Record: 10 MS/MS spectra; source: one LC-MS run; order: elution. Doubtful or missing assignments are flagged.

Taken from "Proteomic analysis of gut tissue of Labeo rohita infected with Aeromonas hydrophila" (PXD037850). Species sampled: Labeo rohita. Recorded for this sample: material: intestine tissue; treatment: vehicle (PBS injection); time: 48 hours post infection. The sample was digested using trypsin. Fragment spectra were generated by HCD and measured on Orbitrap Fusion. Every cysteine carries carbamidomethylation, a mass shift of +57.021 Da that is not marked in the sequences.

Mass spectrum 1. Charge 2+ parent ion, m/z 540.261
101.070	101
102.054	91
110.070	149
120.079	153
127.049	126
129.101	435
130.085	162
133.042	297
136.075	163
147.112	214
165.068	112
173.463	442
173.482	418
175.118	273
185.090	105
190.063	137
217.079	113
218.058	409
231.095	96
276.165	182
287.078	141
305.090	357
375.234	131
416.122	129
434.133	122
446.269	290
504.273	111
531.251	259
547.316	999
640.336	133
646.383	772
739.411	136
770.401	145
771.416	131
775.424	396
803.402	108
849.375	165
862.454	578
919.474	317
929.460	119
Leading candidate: CGSEVTAVTR (confident)
Mods: only the fixed ones
Chemical formula: C42H74N14O17S
Theoretical neutral mass: 1078.5077 Da
Matched intensity: 62%
Protein: L-xylulose reductase (ROHU_005776, A0A498NAW3)
Explained peaks:
mz,ion
102.054,imm E
133.042,a1
175.118,y1
190.063,a2
217.079,internal SE
218.058,b2
276.165,y2
287.078,b3-H2O
305.090,b3
375.234,y3
416.122,b4-H2O
434.133,b4
446.269,y4
531.251,parent-H2O++
547.316,y5
646.383,y6
775.424,y7
862.454,y8
919.474,y9

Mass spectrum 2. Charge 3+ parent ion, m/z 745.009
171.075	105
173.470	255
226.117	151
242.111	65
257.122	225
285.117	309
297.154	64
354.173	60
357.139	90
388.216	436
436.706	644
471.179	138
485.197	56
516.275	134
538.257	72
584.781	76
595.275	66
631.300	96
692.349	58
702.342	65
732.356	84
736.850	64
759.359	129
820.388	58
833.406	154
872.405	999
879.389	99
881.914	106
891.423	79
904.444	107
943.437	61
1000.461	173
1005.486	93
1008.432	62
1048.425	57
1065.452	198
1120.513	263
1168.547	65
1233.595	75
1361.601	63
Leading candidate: APPSDWPQEGEIVFDGTEMK (tentative)
Explained peaks:
mz,ion
879.389,b8
1008.432,b9
1048.425,b10-NH3
1065.452,b10
1168.547,y10
Another precursor seems to contribute: AGQIDTATSQNVER [z=2] - b3 257.122, y6 732.356, y7 833.406, y8 904.444, y9 1005.486, y10 1120.513, y11 1233.595

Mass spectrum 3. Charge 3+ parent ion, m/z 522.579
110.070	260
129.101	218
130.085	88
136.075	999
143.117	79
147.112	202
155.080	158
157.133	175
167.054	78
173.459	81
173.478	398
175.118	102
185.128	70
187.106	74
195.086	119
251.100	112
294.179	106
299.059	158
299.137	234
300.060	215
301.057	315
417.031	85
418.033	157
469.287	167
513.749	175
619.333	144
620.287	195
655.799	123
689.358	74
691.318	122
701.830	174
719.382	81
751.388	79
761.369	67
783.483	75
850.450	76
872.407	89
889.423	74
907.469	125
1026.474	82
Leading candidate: YYNVHQGDEEALK (fairly confident)
Mods: none
Chemical formula: C69H100N18O24
Theoretical neutral mass: 1564.7158 Da
Matched intensity: 42%
Explained peaks:
mz,ion
110.070,imm H
129.101,y1-H2O
130.085,y1-NH3
136.075,imm Y
147.112,y1
299.137,a2
513.749,y9++
701.830,y12++
761.369,y7
872.407,y8-NH3
889.423,y8
1026.474,y9

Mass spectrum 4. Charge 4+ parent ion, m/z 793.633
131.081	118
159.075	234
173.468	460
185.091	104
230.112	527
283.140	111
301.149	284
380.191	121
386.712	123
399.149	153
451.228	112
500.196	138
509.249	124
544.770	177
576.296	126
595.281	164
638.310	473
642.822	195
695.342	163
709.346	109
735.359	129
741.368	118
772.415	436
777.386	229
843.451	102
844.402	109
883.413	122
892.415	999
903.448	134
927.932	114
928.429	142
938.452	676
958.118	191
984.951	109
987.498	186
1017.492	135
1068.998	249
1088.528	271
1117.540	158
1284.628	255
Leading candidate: SAAAPPKEDAPPANAPEGDTPAEGSAPVGDKEK (fairly confident)
Mods: none
Chemical formula: C134H211N37O52
Theoretical neutral mass: 3170.5004 Da
Matched intensity: 75%
Explained peaks:
mz,ion
131.081,a2
159.075,b2
230.112,b3
283.140,b4-H2O
301.149,b4
380.191,b5-H2O
386.712,y7++
399.149,internal PEGD
451.228,internal PPANA
500.196,internal PEGDT
509.249,b11-H2O++
576.296,y5
595.281,y18+++
638.310,internal PPKEDA
642.822,y13++
735.359,b8-NH3
772.415,y7
843.451,y8
883.413,y18-H2O++
892.415,y18++
927.932,y19++
928.429,y19++ isotope
938.452,b10
984.951,y20++
987.498,y10
1017.492,b11-H2O
1068.998,y22++
1284.628,y13

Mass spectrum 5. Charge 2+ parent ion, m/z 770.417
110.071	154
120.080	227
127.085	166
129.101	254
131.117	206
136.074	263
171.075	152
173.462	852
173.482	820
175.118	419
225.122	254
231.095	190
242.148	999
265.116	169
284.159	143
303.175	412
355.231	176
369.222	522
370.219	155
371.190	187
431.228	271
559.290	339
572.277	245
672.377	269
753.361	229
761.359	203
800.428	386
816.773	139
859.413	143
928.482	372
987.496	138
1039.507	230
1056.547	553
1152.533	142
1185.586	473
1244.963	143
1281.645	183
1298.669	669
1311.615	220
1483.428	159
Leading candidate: LQLEQQQLQQQR (confident)
Mods: none
Chemical formula: C64H110N22O22
Theoretical neutral mass: 1538.8165 Da
Matched intensity: 49%
Protein: Ribosomal L1 domain-containing protein 1 (ROHU_030156, A0A498L965)
Explained peaks:
mz,ion
175.118,y1
225.122,b2-NH3
242.148,b2
303.175,y2
355.231,b3
371.190,internal QLE
431.228,y3
559.290,y4
672.377,y5
800.428,y6
928.482,y7
1056.547,y8
1185.586,y9
1281.645,y10-NH3
1298.669,y10

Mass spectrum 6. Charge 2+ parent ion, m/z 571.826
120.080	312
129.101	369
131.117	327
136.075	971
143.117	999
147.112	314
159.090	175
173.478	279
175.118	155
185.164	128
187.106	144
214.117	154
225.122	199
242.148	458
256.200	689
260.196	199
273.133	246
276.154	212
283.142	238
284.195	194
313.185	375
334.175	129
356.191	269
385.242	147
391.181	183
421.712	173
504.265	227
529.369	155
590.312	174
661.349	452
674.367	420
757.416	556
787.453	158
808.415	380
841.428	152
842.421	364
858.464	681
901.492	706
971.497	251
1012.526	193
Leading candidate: LQNLGIIDEK (confident)
Mods: none
Chemical formula: C50H87N13O17
Theoretical neutral mass: 1141.6343 Da
Matched intensity: 30%
Protein: Epiplakin-like protein (ROHU_003980, A0A498NQT4)
Explained peaks:
mz,ion
129.101,y1-H2O
147.112,y1
225.122,b2-NH3
242.148,b2
276.154,y2
284.195,internal LGI
356.191,b3
391.181,y3
504.265,y4
674.367,y6
787.453,y7
901.492,y8
1012.526,y9-NH3

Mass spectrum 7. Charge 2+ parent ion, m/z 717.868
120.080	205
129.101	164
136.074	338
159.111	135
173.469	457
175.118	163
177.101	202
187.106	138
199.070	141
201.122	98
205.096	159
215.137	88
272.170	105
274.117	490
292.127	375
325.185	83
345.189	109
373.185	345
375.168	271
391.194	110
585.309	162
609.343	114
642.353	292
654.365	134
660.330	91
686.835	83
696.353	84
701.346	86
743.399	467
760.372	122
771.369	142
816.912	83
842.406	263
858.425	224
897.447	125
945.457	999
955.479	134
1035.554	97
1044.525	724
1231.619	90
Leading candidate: GFSVVSDTPELQR (confident)
Mods: none
Chemical formula: C62H99N17O22
Theoretical neutral mass: 1433.7151 Da
Matched intensity: 58%
Protein: LIM and SH3 domain protein 1 (H4Q32_016693, A0ABQ8M6S5)
Explained peaks:
mz,ion
120.080,imm F
159.111,internal SV-CO
175.118,y1
177.101,a2
187.106,internal SV
205.096,b2
274.117,b3-H2O
292.127,b3
373.185,b4-H2O
391.194,b4
642.353,y5
743.399,y6
858.425,y7
945.457,y8
1044.525,y9

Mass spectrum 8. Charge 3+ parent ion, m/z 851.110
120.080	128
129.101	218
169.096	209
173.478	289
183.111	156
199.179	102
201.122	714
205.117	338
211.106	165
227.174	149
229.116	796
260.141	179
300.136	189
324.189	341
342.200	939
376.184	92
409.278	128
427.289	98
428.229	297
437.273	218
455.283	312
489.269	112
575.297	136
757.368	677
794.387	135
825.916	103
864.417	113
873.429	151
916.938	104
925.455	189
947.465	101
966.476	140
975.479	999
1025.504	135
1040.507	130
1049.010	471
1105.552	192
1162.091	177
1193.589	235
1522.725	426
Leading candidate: EVLLFPAMKPEENKPAPPAEGTSV (fairly confident)
Mods: none
Chemical formula: C115H183N27O36S
Theoretical neutral mass: 2550.3040 Da
Matched intensity: 82%
Protein: Lysine--tRNA ligase (H4Q32_000966, A0ABQ8MH29)
Explained peaks:
mz,ion
120.080,imm F
169.096,internal PA
199.179,internal LL-CO
201.122,a2
205.117,y2
211.106,b2-H2O
227.174,internal LL
229.116,b2
260.141,internal MK
300.136,internal PAM
324.189,b3-H2O
342.200,b3
427.289,a4
428.229,internal PAMK
437.273,b4-H2O
455.283,b4
575.297,y12-H2O++
757.368,y8
825.916,y16++
925.455,y10
966.476,y19-H2O++
975.479,y19++
1040.507,y20-NH3++
1049.010,y20++
1105.552,y21++
1162.091,y22++
1522.725,y15

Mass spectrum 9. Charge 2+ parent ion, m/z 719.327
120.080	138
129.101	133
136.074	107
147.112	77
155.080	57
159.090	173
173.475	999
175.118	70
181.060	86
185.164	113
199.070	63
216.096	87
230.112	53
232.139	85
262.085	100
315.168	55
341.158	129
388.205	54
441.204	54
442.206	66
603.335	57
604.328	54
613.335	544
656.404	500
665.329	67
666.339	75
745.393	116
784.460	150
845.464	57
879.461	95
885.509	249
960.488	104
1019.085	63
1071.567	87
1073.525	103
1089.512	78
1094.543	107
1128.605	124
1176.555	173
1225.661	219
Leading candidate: NM(ox)SEDELDDILK (fairly confident)
Mods: oxidation on M2
Chemical formula: C58H96N14O26S
Theoretical neutral mass: 1436.6341 Da
Matched intensity: 14%
Explained peaks:
mz,ion
129.101,y1-H2O
147.112,y1
262.085,b2
603.335,y5
845.464,y7
960.488,y8
1089.512,y9
1176.555,y10

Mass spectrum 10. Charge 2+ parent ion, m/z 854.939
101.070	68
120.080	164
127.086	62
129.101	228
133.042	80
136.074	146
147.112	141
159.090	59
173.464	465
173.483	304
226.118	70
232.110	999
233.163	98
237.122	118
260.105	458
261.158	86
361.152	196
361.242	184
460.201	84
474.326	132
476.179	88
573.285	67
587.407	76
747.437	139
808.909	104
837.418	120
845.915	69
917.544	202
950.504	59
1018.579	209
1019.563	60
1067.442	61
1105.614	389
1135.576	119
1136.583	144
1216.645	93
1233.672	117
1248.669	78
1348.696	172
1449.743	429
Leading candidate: CVTDQSTGLCLLTIK (confident)
Mods: only the fixed ones
Chemical formula: C71H125N19O25S2
Theoretical neutral mass: 1707.8535 Da
Matched intensity: 64%
Explained peaks:
mz,ion
101.070,imm Q
129.101,y1-H2O
133.042,a1
147.112,y1
232.110,a2
260.105,b2
361.152,b3
361.242,y3
474.326,y4
476.179,b4
587.407,y5
747.437,y6
845.915,parent-H2O++
917.544,y8
1018.579,y9
1105.614,y10
1216.645,y11-NH3
1233.672,y11
1348.696,y12
1449.743,y13